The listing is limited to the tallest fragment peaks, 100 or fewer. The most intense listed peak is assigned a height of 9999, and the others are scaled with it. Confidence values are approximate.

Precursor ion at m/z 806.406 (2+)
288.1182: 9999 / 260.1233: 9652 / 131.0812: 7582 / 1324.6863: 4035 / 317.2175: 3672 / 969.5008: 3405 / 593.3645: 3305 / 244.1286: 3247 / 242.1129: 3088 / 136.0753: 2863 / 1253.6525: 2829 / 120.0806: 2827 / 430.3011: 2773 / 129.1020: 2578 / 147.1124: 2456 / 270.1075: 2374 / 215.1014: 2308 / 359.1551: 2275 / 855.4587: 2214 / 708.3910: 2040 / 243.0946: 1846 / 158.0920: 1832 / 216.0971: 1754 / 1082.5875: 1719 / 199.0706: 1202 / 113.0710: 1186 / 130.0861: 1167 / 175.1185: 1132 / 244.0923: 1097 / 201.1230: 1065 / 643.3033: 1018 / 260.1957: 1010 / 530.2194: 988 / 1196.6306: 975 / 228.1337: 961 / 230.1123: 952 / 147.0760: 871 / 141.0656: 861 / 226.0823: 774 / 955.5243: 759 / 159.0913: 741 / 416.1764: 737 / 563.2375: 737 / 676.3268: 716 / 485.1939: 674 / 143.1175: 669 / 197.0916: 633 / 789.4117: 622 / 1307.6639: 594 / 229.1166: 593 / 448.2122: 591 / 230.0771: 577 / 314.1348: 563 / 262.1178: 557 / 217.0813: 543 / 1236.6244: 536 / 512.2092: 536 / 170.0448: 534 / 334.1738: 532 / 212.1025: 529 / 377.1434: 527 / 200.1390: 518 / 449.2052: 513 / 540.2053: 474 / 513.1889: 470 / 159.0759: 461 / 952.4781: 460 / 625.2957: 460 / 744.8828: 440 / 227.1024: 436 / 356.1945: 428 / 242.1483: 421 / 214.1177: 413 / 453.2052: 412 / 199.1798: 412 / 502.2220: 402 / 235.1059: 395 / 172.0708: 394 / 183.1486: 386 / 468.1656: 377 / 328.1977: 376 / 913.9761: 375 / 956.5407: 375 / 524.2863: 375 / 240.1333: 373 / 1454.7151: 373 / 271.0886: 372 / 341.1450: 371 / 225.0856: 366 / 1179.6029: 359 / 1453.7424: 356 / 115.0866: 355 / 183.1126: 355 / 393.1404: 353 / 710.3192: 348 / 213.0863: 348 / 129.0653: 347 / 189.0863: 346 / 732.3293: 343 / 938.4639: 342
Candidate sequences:
  [+57.0215]-TEAGNLNFDYLGLK | 50%
  TE[+57.0215]AGNLNFDYLGLK | 10%
  something else | 40%
The fragments leave the site open.
Neutral mass: 1610.797 Da
Interpreted peaks for the first candidate: 147.1124 y1, 260.1957 y2, 317.2175 y3, 430.3011 y4, 593.3645 y5, 708.3910 y6, 855.4587 y7, 969.5008 y8, 1082.5875 y9, 1196.6306 y10, 1253.6525 y11, 1324.6863 y12, 159.0759 b1, 288.1182 b2, 359.1551 b3, 416.1764 b4, 530.2194 b5, 643.3033 b6, 129.1020 y1-18, 130.0861 y1-17, 952.4781 y8-17, 1179.6029 y10-17, 1236.6244 y11-17, 1307.6639 y12-17, 270.1075 b2-18, 341.1450 b3-18, 512.2092 b5-18, 513.1889 b5-17, 625.2957 b6-18, 131.0812 a1, 260.1233 a2, 502.2220 a5, 129.0653 int AG, 172.0708 int GN, 200.1390 int NL-28, 228.1337 int NL, 262.1178 int NF, 334.1738 int YLG, 356.1945 int AGNL, 377.1434 int NFD, 449.2052 int DYLG, 540.2053 int NFDY, 120.0806 imm. F, 136.0753 imm. Y

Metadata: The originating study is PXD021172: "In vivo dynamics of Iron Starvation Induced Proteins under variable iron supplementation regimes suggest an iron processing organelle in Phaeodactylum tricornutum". Origin (species): Phaeodactylum tricornutum. Sample details: material: cells. Enzymatic digestion was performed using trypsin. Instrument = Q Exactive Plus.